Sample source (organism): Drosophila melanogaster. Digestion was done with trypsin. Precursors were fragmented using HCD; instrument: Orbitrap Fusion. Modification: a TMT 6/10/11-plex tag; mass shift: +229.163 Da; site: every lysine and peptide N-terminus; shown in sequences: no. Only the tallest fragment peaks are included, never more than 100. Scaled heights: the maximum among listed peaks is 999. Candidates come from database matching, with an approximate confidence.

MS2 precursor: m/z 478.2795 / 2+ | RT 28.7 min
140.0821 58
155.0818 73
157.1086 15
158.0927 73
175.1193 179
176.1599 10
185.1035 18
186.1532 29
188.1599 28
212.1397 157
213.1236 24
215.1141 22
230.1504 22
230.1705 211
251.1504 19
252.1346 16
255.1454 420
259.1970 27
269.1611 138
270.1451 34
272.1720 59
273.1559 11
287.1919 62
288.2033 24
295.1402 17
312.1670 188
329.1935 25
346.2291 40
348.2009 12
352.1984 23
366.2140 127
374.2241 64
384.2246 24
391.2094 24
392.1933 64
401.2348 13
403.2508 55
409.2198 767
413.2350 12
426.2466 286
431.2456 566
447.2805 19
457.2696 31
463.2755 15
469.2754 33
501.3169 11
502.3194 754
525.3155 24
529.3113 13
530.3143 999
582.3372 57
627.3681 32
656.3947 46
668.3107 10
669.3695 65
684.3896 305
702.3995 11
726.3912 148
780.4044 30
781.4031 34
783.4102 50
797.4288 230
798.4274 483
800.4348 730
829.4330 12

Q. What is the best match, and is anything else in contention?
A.
- GSGVPGPR, 99%

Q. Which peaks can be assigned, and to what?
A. 155.0818 PG internal; 157.1086 y1-H2O; 158.0927 y1-NH3; 175.1193 y1; 230.1705 whole tag; 252.1346 PGP internal; 255.1454 y2-NH3; 259.1970 a1; 272.1720 y2; 287.1919 b1; 312.1670 y3-NH3; 329.1935 y3; 346.2291 a2; 374.2241 b2; 403.2508 a3; 409.2198 y4-NH3; 413.2350 b3-H2O; 426.2466 y4; 431.2456 b3; 469.2754 prec-H2O++; 502.3194 a4; 525.3155 y5; 530.3143 b4; 582.3372 y6; 627.3681 b5; 656.3947 a6; 669.3695 y7; 684.3896 b6

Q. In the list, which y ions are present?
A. y1, y2, y3, y4, y5, y6 and y7.

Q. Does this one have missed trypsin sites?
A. Missed cleavages: none.

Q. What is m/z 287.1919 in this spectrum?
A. mz=287.1919; ion=b1; description=the first residue (G), charge 1+

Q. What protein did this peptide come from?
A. Oskyddad, isoform A (osy, Q86P18), residues 119 to 126.